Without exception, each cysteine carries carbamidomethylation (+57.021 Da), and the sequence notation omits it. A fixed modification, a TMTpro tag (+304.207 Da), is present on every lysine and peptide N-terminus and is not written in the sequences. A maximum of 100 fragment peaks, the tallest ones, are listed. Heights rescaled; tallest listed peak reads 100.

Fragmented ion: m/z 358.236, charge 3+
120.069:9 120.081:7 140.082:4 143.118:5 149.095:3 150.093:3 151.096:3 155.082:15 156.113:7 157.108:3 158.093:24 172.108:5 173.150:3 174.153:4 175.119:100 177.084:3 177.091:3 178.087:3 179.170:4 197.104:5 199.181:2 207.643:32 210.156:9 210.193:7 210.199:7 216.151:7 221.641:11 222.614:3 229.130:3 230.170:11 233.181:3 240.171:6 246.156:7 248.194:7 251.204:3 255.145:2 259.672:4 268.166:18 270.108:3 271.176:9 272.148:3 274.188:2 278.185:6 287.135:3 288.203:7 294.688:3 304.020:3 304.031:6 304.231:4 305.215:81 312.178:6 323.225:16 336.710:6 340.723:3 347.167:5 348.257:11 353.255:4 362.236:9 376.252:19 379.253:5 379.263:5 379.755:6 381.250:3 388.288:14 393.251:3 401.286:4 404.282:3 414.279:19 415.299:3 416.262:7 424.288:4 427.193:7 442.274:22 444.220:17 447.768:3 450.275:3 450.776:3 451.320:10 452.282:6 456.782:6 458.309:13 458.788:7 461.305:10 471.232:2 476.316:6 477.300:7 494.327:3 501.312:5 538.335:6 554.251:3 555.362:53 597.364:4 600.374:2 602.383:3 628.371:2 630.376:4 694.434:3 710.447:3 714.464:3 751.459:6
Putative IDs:
* GRPGIIR | 0.99
Elemental formula: C41[13C]7H86N14[15N]2O11
Calculated monoisotopic mass: 1071.6838 Da
Intensity explained: 41%
Cleavages seen: 6 of 6
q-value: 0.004
Stretches of unproven order: none
Marked peaks:
175.12: y1
305.22: whole tag
555.36: y5
158.09: y1-NH3
268.17: PGI internal
458.31: y4
271.18: y2-NH3
362.24: b1
288.20: y2
336.71: b4++
538.34: y5-NH3
278.19: y5++
501.31: b2-NH3
401.29: y3
259.67: b2++
157.11: y1-H2O
381.25: PGII internal
393.25: b5++
694.43: y6-NH3

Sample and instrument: Sampled organism(s): Rattus norvegicus. Conditions of this sample: strain: Wistar (RjHan:WI), male; material: liver; fraction: 1. The protease here was trypsin. Fragmentation: HCD; instrument: Q Exactive HF.